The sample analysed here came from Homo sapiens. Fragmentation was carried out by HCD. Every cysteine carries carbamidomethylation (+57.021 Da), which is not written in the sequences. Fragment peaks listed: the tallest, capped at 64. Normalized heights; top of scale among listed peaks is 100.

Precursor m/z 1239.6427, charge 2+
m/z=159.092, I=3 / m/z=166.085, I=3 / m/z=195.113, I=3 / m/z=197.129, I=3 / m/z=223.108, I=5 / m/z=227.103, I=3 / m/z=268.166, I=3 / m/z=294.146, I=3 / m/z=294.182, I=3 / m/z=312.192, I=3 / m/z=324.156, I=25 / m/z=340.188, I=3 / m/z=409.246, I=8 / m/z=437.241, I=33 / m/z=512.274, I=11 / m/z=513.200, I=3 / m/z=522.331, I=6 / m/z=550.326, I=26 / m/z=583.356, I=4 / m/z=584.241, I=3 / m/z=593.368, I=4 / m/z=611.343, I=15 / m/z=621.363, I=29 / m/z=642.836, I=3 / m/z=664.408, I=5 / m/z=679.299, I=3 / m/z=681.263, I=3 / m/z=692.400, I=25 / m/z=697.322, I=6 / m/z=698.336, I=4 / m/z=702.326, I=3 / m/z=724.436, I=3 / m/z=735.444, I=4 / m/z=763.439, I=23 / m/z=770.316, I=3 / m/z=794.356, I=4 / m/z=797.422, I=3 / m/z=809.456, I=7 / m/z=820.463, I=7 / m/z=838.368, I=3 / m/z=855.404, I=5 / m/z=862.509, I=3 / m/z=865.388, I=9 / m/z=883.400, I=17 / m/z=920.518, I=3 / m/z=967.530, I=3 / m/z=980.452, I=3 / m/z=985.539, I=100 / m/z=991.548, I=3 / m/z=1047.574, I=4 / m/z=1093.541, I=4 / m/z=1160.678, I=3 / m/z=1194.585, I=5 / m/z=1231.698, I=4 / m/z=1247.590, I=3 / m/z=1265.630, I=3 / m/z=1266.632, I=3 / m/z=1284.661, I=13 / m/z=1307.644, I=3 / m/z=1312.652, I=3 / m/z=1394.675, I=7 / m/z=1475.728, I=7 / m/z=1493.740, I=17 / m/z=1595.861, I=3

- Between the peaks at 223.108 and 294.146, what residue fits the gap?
  The residue mass of alanine (A) is 71.037, which matches the gap of 71.038.

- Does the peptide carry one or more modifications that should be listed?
  None to report.

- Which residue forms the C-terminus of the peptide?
  F, phenylalanine.

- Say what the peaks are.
  166.085 [y1+ +F]; 223.108 [y2+ +G]; 294.146 [y3+ +A]; 985.539 [y10+]; 1595.861 [y16+]; 697.322 [b6+]; 883.400 [b7+ +W]; 980.452 [b8+ +P]; 1093.541 [b9+ +L]; 1194.585 [b10+ +T]; 1265.630 [b11+ +A]; 1394.675 [b12+ +E]; 1493.740 [b13+ +V]; 967.530 [y10-H2O+]; 865.388 [b7-H2O+]; 1475.728 [b13-H2O+]; 855.404 [a7+]; 195.113 [PP internal]; 197.129 [VP internal]; 227.103 [PE internal]; 294.182 [VPP internal]; 312.192 [PLT internal]; 324.156 [PPE internal]; 340.188 [PEL internal]; 437.241 [PPEL internal]; 512.274 [PLTAE internal]; 513.200 [SFYD internal]; 550.326 [PPELL internal]; 611.343 [PLTAEV internal]; 621.363 [PPELLA internal]; 159.092 [W immonium]; 1266.632 [b11+ isotope]

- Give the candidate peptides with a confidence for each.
  LASFYDWPLTAEVPPELLAAAGF, 0.99

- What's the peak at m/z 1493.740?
  m/z 1493.740 represents b13+, namely the first 13 residues (LASFYDWPLTAEV), charge 1+.